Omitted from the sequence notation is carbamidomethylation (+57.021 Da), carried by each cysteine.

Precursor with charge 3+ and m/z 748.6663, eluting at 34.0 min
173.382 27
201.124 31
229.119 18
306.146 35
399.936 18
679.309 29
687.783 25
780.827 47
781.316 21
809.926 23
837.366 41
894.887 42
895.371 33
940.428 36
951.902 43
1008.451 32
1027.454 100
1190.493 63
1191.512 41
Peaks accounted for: 687.783 -> y13++ | 780.827 -> y15++ +DA | 837.366 -> y16++ +L | 894.887 -> y17++ +D | 951.902 -> y18++ +N | 1008.451 -> y19++ +L | 229.119 -> b2 +EV | 201.124 -> a2
Peptide: EVLNDLDAAIGDADHGSNM[Oxidation]DR, fairly high
Modifications: oxidation on M19
Molecular formula: C89H142N28O38S
Matched intensity: 40%
Protein: PTS-dependent dihydroxyacetone kinase, ADP-binding subunit DhaL (dhaL, A0A0D8FQG5)
Residues: 22-42
Species: Ferrimicrobium acidiphilum
Observed mass: 2242.977 Da
Order taken from the database: E1-V2, D7-A8, A9-R21

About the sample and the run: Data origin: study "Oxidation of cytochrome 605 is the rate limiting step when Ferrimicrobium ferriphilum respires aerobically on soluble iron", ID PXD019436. The sample was obtained from Ferrimicrobium acidiphilum DSM 19497. The study asks which respiratory proteins let the acidophilic actinobacterium Ferrimicrobium acidiphilum oxidise extracellular ferrous iron, combining in situ absorbance kinetics on intact cells with genomic and proteomic analysis. For the proteome, a single cell pellet was digested and fractionated offline into 12 fractions, each analysed by LC-MS/MS. Digestion enzyme: trypsin. MS/MS on Orbitrap Fusion, fragmentation by HCD.